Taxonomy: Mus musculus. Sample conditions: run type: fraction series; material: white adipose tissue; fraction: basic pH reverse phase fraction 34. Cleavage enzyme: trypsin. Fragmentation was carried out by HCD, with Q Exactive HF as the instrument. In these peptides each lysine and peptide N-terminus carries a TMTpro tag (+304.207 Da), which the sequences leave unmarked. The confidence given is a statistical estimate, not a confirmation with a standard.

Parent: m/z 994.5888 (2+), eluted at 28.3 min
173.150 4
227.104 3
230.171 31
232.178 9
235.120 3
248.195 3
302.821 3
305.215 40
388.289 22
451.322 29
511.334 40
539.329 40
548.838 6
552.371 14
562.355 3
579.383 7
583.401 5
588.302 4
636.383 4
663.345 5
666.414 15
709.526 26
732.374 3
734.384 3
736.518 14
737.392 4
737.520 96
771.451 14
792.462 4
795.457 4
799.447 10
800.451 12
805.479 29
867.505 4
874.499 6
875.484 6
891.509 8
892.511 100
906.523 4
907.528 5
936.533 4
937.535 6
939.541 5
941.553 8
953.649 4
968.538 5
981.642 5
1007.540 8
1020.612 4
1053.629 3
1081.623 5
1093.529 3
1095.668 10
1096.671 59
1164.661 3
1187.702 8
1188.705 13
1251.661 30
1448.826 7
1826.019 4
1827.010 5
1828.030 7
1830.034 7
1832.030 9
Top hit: KPFDPENTK, 0.99
Chemical formula: C72[13C]21H149N15[15N]6O25; Bonds covered: 7 of 8; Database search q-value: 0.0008; Protein: Alpha-1-antitrypsin 1-5 (Serpina1e, Q00898); Residues: 214-222; Species: Mus musculus; Residues the ladder does not order: P2-F3
Peak assignments: 892.511 is y5, 737.520 is b1, 1096.671 is b4, 305.215 is whole tag, 1251.661 is y8, 451.322 is y1, 709.526 is a1, 666.414 is y3, 552.371 is y2, 1007.540 is y6, 548.838 is b4²⁺, 874.499 is y5-H2O, 875.484 is y5-NH3, 981.642 is b3, 953.649 is a3, 795.457 is y4, 227.104 is int(PE)